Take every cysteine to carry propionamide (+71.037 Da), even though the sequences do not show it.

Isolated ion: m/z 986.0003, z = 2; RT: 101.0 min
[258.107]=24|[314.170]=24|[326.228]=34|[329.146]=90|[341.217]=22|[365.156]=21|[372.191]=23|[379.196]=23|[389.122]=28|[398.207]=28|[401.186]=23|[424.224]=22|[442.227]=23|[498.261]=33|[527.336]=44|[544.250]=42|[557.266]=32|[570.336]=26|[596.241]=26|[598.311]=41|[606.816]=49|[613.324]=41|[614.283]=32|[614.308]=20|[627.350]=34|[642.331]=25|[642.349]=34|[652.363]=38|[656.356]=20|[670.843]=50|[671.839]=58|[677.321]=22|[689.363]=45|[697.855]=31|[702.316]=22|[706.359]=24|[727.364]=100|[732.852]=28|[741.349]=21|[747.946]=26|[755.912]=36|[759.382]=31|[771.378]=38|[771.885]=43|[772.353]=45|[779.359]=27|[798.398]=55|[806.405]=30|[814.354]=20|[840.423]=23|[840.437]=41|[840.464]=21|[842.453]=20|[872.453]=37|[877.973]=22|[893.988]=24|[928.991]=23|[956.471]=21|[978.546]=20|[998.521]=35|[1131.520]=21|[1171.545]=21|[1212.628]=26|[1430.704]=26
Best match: ALINADELASDVAGAEALLD
Conf.: moderate
Next best: none
Measured neutral mass: 1969.986 Da
Annotation:
[258.107]=24 <n/a>|[314.170]=24 <n/a>|[326.228]=34 <n/a>|[329.146]=90 <n/a>|[341.217]=22 <n/a>|[365.156]=21 <n/a>|[372.191]=23 <n/a>|[379.196]=23 <n/a>|[389.122]=28 <n/a>|[398.207]=28 <n/a>|[401.186]=23 <n/a>|[424.224]=22 <n/a>|[442.227]=23 <n/a>|[498.261]=33 <n/a>|[527.336]=44 <n/a>|[544.250]=42 <n/a>|[557.266]=32 <n/a>|[570.336]=26 <n/a>|[596.241]=26 <n/a>|[598.311]=41 <b6>|[606.816]=49 <n/a>|[613.324]=41 <y6-H2O>|[614.283]=32 <n/a>|[614.308]=20 <n/a>|[627.350]=34 <n/a>|[642.331]=25 <n/a>|[642.349]=34 <n/a>|[652.363]=38 <n/a>|[656.356]=20 <n/a>|[670.843]=50 <n/a>|[671.839]=58 <n/a>|[677.321]=22 <n/a>|[689.363]=45 <n/a>|[697.855]=31 <n/a>|[702.316]=22 <n/a>|[706.359]=24 <n/a>|[727.364]=100 <b7>|[732.852]=28 <n/a>|[741.349]=21 <n/a>|[747.946]=26 <n/a>|[755.912]=36 <n/a>|[759.382]=31 <y8>|[771.378]=38 <n/a>|[771.885]=43 <n/a>|[772.353]=45 <n/a>|[779.359]=27 <n/a>|[798.398]=55 <n/a>|[806.405]=30 <n/a>|[814.354]=20 <n/a>|[840.423]=23 <n/a>|[840.437]=41 <b8>|[840.464]=21 <n/a>|[842.453]=20 <n/a>|[872.453]=37 <n/a>|[877.973]=22 <n/a>|[893.988]=24 <n/a>|[928.991]=23 <n/a>|[956.471]=21 <n/a>|[978.546]=20 <n/a>|[998.521]=35 <b10>|[1131.520]=21 <n/a>|[1171.545]=21 <n/a>|[1212.628]=26 <b12>|[1430.704]=26 <n/a>

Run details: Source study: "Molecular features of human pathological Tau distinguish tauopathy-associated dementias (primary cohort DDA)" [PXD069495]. Sample source (organism): Homo sapiens. The proteins had been digested by trypsin. Spectra from timsTOF Pro.